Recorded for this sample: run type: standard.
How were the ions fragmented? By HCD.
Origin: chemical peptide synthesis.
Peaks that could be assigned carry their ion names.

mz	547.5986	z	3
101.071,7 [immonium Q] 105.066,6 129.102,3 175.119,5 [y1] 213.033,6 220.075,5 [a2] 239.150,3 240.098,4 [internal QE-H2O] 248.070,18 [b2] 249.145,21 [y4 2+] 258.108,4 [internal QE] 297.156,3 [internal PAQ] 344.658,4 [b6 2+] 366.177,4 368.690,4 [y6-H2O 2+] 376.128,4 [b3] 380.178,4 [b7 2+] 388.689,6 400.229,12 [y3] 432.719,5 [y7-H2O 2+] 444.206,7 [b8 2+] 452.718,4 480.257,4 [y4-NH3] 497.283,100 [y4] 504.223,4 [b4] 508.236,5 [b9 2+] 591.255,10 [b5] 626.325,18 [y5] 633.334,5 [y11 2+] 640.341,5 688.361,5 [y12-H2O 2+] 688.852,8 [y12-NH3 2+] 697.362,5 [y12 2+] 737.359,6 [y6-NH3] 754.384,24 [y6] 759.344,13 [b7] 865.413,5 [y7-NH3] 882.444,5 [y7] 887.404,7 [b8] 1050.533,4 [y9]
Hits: {"SC(cam)QKSPAQQEPPQR": "99%"}
Share of listed intensity explained: 90%
Bonds covered: 11 of 13